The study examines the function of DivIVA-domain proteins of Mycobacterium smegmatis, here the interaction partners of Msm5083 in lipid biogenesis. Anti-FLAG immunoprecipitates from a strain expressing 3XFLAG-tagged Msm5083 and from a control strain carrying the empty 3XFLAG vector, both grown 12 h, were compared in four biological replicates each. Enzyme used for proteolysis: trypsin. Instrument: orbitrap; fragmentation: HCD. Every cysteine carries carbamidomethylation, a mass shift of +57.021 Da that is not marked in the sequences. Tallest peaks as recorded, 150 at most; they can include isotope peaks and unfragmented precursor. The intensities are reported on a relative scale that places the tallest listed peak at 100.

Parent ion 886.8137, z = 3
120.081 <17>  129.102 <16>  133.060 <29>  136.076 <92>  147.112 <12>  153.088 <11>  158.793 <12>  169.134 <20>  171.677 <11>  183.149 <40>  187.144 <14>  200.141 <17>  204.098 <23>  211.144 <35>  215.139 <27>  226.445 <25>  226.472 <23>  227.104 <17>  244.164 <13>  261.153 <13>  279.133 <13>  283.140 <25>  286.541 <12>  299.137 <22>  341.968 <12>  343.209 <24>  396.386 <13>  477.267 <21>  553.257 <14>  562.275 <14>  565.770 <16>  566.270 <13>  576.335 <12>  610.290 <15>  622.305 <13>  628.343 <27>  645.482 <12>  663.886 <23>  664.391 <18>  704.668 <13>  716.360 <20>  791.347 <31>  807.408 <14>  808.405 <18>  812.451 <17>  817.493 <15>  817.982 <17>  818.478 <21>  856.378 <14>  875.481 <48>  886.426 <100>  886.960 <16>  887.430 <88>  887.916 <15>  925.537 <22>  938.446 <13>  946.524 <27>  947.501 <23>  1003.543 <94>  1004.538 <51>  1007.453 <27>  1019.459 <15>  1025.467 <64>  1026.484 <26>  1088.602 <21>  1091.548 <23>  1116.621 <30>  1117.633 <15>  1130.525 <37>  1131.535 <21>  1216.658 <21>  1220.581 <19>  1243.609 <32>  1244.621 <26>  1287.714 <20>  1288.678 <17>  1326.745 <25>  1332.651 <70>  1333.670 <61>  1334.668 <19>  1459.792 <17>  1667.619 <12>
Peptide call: LADAVAEHMSPPLPLIGAGELVSTAAK, 99%
Modified residues: none; Elemental formula: C118H196N30O37S; Calculated mass: 2657.4098 Da; Matched intensity: 31%; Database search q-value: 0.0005; Observed mass: 2657.419 Da; Residues whose order the peaks leave open: L1-H8, P14-L15, E20-L21, S23-A26
Matched peaks: 129.102 (y1-H2O), 147.112 (y1), 200.141 (y2-H2O), 477.267 (y5), 576.335 (y6), 610.290 (b12^2), 663.886 (y14^2), 664.391 (y14^2 M+1), 807.408 (b8), 817.493 (y17^2), 818.478 (y8), 875.481 (y9), 938.446 (b9), 946.524 (y10), 1003.543 (y11), 1004.538 (y11 M+1), 1007.453 (b10-H2O), 1025.467 (b10), 1116.621 (y12), 1117.633 (y12 M+1), 1326.745 (y14), 1332.651 (b13)